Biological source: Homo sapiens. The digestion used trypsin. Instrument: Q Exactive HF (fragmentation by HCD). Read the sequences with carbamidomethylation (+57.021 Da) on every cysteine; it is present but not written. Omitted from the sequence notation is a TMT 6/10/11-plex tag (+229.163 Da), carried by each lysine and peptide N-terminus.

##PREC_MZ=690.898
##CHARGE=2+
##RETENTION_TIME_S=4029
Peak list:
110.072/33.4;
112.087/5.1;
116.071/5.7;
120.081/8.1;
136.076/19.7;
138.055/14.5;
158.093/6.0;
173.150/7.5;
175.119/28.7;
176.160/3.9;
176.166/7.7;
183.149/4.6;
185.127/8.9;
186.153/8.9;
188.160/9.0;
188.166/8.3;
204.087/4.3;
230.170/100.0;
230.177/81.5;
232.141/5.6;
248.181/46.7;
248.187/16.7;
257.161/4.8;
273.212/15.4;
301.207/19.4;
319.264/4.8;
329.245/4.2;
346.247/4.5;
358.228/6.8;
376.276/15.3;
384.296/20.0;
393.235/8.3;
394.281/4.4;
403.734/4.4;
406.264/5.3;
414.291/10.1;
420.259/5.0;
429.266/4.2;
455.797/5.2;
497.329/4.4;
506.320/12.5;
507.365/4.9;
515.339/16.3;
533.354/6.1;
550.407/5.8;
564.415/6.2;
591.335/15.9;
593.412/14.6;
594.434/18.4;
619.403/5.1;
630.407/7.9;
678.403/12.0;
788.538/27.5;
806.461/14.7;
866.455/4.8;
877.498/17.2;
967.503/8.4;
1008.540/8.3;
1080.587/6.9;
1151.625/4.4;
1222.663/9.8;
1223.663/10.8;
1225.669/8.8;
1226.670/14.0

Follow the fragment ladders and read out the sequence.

The precursor ion at m/z 690.898 carries charge 2+, so its neutral mass is 1379.781 Da.

y series read C-terminus first; origin at water plus a proton (19.018):
y1 175.119: +156.101 = R
y ion 866.455: +691.336 = an unread stretch
y ion 967.503: +101.048 = T
y ion 1080.587: +113.084 = L/I
From the last y ion to the intact peptide (MH+): 300.20 = A with the terminal +229.16

We read the b series from the N-terminus, starting from a proton (1.007):
b1 301.207: +300.200 = A with the terminal +229.16
b2 414.291: +113.084 = L/I
b3 515.339: +101.048 = T
b4 678.403: +163.064 = Y
b5 806.461: +128.058 = Q
b6 877.498: +71.037 = A
b7 1008.540: +131.042 = M
From the end of the b ladder to the whole peptide (MH+, less water): 354.24 = an unread stretch

Given the precursor mass, the b ion at 1008.540 and the y ion at 175.119 break bonds that are 198.14 apart: a gap consistent with V + V

Combined: ALTYQAM[gap 198.14]R. These steps give only the mass of each gap. Read L as L or I.

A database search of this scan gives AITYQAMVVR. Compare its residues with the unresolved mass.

198.14: VV, 198.137 by calculation
The whole peptide comes to 1379.780 Da, against 1379.781 measured.

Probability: 0.99
Labelled peaks: 230.170 = cleaved tag; 175.119 = y1; 136.076 = imm Y; 301.207 = b1; 877.498 = b6; 515.339 = b3; 273.212 = a1; 806.461 = b5; 678.403 = b4; 414.291 = b2; 967.503 = y8; 1008.540 = b7; 1080.587 = y9; 158.093 = y1-NH3; 112.087 = imm R-NH3; 866.455 = y7; 257.161 = y2-NH3; 497.329 = b3-H2O